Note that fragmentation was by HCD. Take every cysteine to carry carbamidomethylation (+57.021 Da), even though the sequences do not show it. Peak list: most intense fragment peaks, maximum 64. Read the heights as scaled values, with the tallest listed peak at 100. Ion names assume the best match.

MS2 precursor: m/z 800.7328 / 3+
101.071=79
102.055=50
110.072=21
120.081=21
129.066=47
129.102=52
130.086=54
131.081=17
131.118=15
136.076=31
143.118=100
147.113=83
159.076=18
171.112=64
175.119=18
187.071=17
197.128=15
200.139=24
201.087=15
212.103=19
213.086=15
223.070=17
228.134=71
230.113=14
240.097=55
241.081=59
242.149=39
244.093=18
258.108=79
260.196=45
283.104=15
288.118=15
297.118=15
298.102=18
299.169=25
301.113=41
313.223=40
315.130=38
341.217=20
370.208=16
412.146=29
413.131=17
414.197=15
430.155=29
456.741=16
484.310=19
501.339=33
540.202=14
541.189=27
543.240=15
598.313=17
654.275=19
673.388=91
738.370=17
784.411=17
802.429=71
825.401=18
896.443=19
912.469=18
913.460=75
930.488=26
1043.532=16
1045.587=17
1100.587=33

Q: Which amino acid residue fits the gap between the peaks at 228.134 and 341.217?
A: Spacing 113.083 -> leucine or isoleucine (L/I), residue mass 113.084.

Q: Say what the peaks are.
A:
* 147.113 = y1
* 260.196 = y2
* 501.339 = y4
* 673.388 = y6
* 802.429 = y7
* 930.488 = y8
* 1100.587 = y10
* 171.112 = b2
* 228.134 = b3
* 341.217 = b4
* 598.313 = b6
* 129.102 = y1-H2O
* 130.086 = y1-NH3
* 484.310 = y4-NH3
* 784.411 = y7-H2O
* 912.469 = y8-H2O
* 913.460 = y8-NH3
* 456.741 = y8-H2O²⁺
* 738.370 = b8-H2O
* 825.401 = b9-H2O
* 896.443 = b10-H2O
* 143.118 = a2
* 200.139 = a3
* 313.223 = a4
* 129.066 = AG internal
* 131.081 = GT-CO internal
* 159.076 = GT internal
* 187.071 = EG internal
* 201.087 = AE internal
* 230.113 = QE-CO internal
* 240.097 = QE-H2O internal
* 242.149 = IQ internal
* 244.093 = DQ internal
* 258.108 = QE internal
* 288.118 = EGT internal
* 297.118 = QEG-H2O internal
* 299.169 = GIQ internal
* 301.113 = GDQ internal
* 315.130 = QEG internal
* 370.208 = AGIQ internal
* 414.197 = GDQI internal
* 430.155 = QEGD internal
* 101.071 = imm Q
* 102.055 = imm E

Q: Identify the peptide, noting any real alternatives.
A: VAGIQEGTSAEQEGLQEGDQILK, probability 99%